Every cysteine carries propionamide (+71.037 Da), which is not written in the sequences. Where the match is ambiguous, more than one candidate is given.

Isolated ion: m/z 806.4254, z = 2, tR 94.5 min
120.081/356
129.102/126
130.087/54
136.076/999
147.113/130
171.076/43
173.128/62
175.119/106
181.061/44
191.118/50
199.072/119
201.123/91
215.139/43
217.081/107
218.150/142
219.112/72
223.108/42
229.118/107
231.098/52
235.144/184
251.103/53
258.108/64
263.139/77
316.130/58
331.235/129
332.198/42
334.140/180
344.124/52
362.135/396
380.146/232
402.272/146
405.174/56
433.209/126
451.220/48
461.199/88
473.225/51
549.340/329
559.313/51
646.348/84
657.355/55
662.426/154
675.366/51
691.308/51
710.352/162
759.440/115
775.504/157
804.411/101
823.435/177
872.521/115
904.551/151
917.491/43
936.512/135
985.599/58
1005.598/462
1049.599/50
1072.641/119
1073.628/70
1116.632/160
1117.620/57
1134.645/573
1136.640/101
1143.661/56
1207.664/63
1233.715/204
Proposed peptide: FADAASLLLSLM(ox)TSR
Conf.: near certain, 99%
Elemental formula: C70H118N18O23S
Calculated monoisotopic mass: 1610.8338 Da
Error: +1.5 ppm
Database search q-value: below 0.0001
Source protein: Nuclear pore complex protein Nup85 (NUP85, Q9BW27)
Residues: 553-567
Protein's organism: Homo sapiens
Measured neutral mass: 1610.836 Da
Assignments:
| m/z | ion |
|---|---|
| 175.12 | y1 |
| 710.35 | y6 |
| 823.44 | y7 |
| 936.51 | y8 |
| 1049.60 | y9 |
| 1136.64 | y10 |
| 1207.66 | y11 |
| 219.11 | b2 |
| 334.14 | b3 |
| 405.17 | b4 |
| 646.35 | y6-CH4SO |
| 759.44 | y7-CH4SO |
| 872.52 | y8-CH4SO |
| 985.60 | y9-CH4SO |
| 1072.64 | y10-CH4SO |
| 316.13 | b3-H2O |
| 191.12 | a2 |
| 120.08 | Imm-F |

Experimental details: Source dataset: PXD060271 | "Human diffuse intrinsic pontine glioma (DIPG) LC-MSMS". Sample origin: Homo sapiens. The digest was prepared with trypsin. Instrument: Q Exactive HF (fragmentation by HCD).